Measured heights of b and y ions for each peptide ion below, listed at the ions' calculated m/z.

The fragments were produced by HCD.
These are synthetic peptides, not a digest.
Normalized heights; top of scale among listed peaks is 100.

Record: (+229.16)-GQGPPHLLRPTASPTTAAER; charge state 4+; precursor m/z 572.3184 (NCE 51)
175.12 22 y1
287.19 14 b1
304.16 2 y2
375.20 4 y3
402.22 12 b6 2+
415.25 35 b2
446.24 6 y4
458.76 3 b7 2+
472.27 100 b3
515.31 2 b8 2+
547.28 8 y5
569.32 3 b4
593.36 1 b9 2+
648.33 6 y6
742.41 2 y14 2+
745.38 4 y7
771.44 1 b13 2+
803.44 3 b6
903.45 2 y9
1101.55 4 y11

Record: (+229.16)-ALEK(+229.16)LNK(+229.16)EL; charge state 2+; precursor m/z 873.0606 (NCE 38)
301.21 68 b1
414.29 32 b2
543.33 44 b3
564.36 9 b6 2+
601.90 39 y6 2+
618.40 25 y3
666.42 12 y7 2+
722.96 37 y8 2+
732.45 48 y4
742.99 64 b7 2+
807.51 100 b8 2+
845.53 39 y5
900.59 49 b4
1013.68 24 b5
1127.72 23 b6
1202.79 24 y6
1331.83 23 y7
1444.91 25 y8

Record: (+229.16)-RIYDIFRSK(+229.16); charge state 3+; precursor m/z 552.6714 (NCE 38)
310.21 2 y3 2+
376.28 10 y1
383.74 3 y4 2+
386.27 7 b1
389.23 18 b4 2+
440.28 100 y5 2+
445.77 2 b5 2+
463.31 18 y2
519.30 3 b6 2+
579.33 3 y7 2+
597.35 4 b7 2+
635.87 8 y8 2+
640.87 1 b8 2+
662.42 2 b3
777.45 28 b4

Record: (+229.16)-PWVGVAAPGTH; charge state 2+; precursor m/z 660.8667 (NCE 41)
156.08 100 y1
257.12 7 y2
314.15 3 y3
411.20 13 y4
513.30 9 b2
612.37 8 b3
669.39 17 b4
768.46 17 b5
839.50 17 b6
910.53 9 b7

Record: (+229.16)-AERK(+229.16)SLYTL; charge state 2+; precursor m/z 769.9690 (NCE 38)
233.15 14 y2
301.21 15 b1
430.25 21 b2
472.31 10 b4 2+
515.82 20 b5 2+
555.35 54 y7 2+
572.37 60 b6 2+
586.35 21 b3
653.90 100 b7 2+
704.42 76 b8 2+
953.59 17 y6
1109.69 9 y7

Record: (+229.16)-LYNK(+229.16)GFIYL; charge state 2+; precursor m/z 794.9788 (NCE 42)
132.10 2 y1
295.17 13 y2
343.25 100 b1
489.31 20 b4 2+
506.32 34 b2
517.82 61 b5 2+
591.36 72 b6 2+
620.36 24 b3
647.90 13 b7 2+
729.43 2 b8 2+
969.60 4 y6
977.62 2 b4
1034.64 4 b5
1083.64 4 y7
1181.71 3 b6
1246.70 3 y8

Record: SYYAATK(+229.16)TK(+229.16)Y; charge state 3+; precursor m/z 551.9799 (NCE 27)
182.08 9 y1
251.10 16 b2
414.17 11 b3
499.33 12 y4 2+
539.34 8 y2
549.85 35 y5 2+
585.37 56 y6 2+
620.89 73 y7 2+
640.39 20 y3
702.42 100 y8 2+

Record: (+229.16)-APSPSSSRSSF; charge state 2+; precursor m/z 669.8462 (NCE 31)
166.09 4 y1
253.12 5 y2
301.21 82 b1
340.15 2 y3
398.26 2 b2
427.70 5 y8 2+
485.29 14 b3
500.27 18 b8 2+
519.75 4 y10 2+
543.79 6 b9 2+
583.28 2 y5
587.31 11 b10 2+
756.41 7 b6
843.44 4 b7
854.40 12 y8
941.43 5 y9
1038.49 100 y10

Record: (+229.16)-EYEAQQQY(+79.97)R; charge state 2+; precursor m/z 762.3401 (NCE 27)
175.12 8 y1
359.21 13 b1
418.15 2 y2
522.28 5 b2
546.21 2 y3
651.32 13 b3
722.36 100 b4
802.32 2 y5
850.41 7 b5
873.36 12 y6
978.47 5 b6
1002.40 3 y7
1106.53 3 b7
1165.47 7 y8
1349.56 4 b8